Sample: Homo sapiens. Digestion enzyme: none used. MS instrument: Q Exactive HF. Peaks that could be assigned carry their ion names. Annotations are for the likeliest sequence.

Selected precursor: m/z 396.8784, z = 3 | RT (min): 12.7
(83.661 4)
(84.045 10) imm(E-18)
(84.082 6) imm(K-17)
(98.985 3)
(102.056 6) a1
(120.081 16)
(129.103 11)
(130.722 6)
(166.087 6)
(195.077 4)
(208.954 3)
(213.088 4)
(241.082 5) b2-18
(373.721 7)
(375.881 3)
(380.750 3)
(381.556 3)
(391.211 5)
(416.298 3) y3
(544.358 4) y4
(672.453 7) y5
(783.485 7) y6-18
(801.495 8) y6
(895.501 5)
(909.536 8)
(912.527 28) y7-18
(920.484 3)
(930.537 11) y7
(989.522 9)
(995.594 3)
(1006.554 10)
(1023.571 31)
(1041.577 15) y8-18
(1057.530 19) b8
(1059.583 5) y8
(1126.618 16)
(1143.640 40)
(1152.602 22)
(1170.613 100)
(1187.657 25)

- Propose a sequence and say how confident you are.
  EEEEKQKRL
Chance of being right: 99%

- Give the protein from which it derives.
  Intersectin-2 (ITSN2, Q9NZM3), residues 711 to 719.

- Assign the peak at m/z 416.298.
  At m/z 416.298 the ion is y3, which denotes the last 3 residues (KRL), charge 1+.

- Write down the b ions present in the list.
  b8.